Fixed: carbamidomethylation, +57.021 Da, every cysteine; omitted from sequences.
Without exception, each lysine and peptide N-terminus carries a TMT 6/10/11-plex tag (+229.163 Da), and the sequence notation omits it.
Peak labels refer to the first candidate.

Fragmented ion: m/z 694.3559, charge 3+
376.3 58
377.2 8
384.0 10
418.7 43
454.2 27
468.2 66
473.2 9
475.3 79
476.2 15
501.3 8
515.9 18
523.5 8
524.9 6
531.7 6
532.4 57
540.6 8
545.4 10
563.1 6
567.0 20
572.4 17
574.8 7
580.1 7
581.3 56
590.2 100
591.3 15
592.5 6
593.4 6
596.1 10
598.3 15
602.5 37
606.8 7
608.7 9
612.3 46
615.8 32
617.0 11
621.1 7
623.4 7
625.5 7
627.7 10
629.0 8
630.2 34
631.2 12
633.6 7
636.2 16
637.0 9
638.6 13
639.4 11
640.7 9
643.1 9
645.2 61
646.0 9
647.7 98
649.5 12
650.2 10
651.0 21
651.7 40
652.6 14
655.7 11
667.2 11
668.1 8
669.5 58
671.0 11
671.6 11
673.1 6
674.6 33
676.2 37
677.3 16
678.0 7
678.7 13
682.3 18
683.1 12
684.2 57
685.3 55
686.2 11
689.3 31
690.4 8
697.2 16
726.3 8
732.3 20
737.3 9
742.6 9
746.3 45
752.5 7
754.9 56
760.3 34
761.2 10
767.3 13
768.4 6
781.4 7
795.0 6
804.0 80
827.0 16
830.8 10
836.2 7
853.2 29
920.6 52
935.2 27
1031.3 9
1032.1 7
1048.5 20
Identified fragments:
- y1, 376.3
- y1 iso1, 377.2
- b6-H3PO4(2+), 418.7
- b7-H3PO4(2+) or b6(2+), 468.2
- a3, 473.2
- y2, 475.3
- y2 iso1, 476.2
- b3, 501.3
- y7(2+), 524.9
- b8-H3PO4(2+), 532.4
- b8(2+), 581.3
- y3, 590.2
- y3 iso1, 591.3
- b9-H3PO4(2+) or b4-H2O, 612.3
- b4, 630.2
- b4 iso1, 631.2
- b10-H3PO4(2+), 647.7
- y4, 689.3
- y4 iso1, 690.4
- b11-H3PO4(2+) or b10(2+), 697.2
- y10(2+), 726.3
- b11(2+), 746.3
- b12-H3PO4(2+), 754.9
- y5, 760.3
- y5 iso1, 761.2
- b5, 767.3
- b5 iso1, 768.4
- b12(2+), 804.0
- b6-H3PO4, 836.2
- b13(2+), 853.2
- y6, 920.6
- y7, 1048.5
Peptide: SALEHS[Phospho]VQCAVDVK
How sure: near certain, 99%
Other possibilities: none
Modified residues: phosphorylation on S6
Precursor error: +1.4 ppm
Bonds covered: 10 of 13
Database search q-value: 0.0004
From protein: Catalase (Cat, P24270)
Position in protein: 417-430
Protein's organism: Mus musculus
Neutral mass: 2080.046 Da

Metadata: Sample: Mus musculus. Urea lysis, reduction/alkylation, Lys-C/trypsin digestion, TMT16plex (heart, kidney) or TMT11plex (liver) labelling with pooled reference channel, Fe-NTA phosphopeptide enrichment; nanoLC on Orbitrap Eclipse/Lumos, SPS-MS3, FAIMS. Peptides were produced with trypsin as the protease. These are CID spectra. Low-resolution MS/MS; allow 0.5 m/z on fragment masses.